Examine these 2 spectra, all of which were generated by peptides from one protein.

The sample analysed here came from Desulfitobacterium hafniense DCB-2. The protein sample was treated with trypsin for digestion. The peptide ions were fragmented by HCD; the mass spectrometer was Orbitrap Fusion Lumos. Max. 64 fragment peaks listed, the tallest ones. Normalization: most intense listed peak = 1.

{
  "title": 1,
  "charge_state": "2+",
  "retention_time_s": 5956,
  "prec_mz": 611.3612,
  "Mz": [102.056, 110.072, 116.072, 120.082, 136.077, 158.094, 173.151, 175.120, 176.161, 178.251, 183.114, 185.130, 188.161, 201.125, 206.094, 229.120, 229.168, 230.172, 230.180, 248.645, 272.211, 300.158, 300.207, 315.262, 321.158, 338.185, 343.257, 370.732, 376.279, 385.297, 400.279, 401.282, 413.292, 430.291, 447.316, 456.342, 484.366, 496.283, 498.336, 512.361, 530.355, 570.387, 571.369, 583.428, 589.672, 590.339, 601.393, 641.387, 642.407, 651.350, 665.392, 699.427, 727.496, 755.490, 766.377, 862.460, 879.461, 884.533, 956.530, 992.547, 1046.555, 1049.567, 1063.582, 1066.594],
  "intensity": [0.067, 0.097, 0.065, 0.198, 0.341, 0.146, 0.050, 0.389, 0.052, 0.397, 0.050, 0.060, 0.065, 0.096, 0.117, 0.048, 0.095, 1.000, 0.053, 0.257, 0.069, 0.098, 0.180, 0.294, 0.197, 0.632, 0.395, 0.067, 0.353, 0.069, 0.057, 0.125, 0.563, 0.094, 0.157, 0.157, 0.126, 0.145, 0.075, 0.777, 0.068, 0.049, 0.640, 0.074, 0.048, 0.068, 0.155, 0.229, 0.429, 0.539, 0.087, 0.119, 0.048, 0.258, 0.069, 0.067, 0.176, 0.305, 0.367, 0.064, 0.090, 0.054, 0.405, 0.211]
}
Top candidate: [+229.1629]-ILN[+0.9840]ALEYR (high)
Peaks accounted for: Imm-E = 102.06 | Imm-Y = 136.08 | y1-NH3 = 158.09 | y1 = 175.12 | tag ion = 230.17 | internal-LN[+0.9840]A = 300.16 | a1 = 315.26 | y2-NH3 = 321.16 | y2 = 338.19 | b1 = 343.26 | b2 = 456.34 | b3 = 571.37 | b4 = 642.41 | y5 = 651.35 | a5 = 727.50 | b5 = 755.49 | y6 = 766.38 | y7 = 879.46 | b6 = 884.53

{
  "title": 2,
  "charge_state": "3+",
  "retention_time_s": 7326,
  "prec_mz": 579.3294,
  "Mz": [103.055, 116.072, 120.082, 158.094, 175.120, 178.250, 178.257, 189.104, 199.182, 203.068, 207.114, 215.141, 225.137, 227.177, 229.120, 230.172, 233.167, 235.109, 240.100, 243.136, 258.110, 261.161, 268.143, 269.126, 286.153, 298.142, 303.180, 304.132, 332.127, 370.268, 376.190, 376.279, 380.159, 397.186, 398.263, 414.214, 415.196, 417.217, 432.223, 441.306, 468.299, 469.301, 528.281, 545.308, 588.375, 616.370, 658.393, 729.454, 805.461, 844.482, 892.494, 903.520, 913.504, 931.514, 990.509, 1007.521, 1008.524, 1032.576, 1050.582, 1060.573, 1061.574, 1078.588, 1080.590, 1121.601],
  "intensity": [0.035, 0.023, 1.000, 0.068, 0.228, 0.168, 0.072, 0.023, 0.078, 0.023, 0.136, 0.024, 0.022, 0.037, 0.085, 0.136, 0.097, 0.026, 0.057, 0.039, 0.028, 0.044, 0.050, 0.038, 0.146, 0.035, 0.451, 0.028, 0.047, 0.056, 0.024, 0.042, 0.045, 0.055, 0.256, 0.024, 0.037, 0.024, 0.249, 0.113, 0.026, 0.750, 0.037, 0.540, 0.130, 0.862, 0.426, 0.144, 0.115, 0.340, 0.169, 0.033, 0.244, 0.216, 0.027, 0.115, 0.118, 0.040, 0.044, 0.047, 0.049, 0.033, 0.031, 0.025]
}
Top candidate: [+229.1629]-PAAFLDSFLIEQR (high)
Peaks accounted for: Imm-F = 120.08 | y1-NH3 = 158.09 | y1 = 175.12 | internal-LI-CO = 199.18 | internal-DS = 203.07 | internal-SF-CO = 207.11 | internal-IE-CO = 215.14 | internal-LI = 227.18 | internal-LD = 229.12 | tag ion = 230.17 | internal-FL-CO = 233.17 | internal-SF = 235.11 | internal-EQ-H2O = 240.10 | internal-IE = 243.14 | internal-EQ = 258.11 | internal-FL = 261.16 | y2-NH3 = 286.15 | y2 = 303.18 | a2 = 370.27 | internal-FLD = 376.19 | b2 = 398.26 | y3-H2O = 414.21 | y3-NH3 = 415.20 | y3 = 432.22 | a3 = 441.31 | b3 = 469.30 | y4-NH3 = 528.28 | y4 = 545.31 | a4 = 588.38 | b4 = 616.37 | y5 = 658.39 | b5 = 729.45 | y6 = 805.46 | b6 = 844.48 | y7 = 892.49 | a7 = 903.52 | b7-H2O = 913.50 | b7 = 931.51 | y8 = 1007.52 | y8 isotope = 1008.52 | b8-H2O = 1060.57 | b8-H2O isotope = 1061.57 | b8 = 1078.59

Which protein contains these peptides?
Carbon monoxide dehydrogenase (Dhaf_2798, B8FXA3).

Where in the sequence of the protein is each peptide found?
PAAFLDSFLIEQR (181-193), ILNALEYR (643-650).

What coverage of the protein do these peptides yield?
21/672 residues (3%).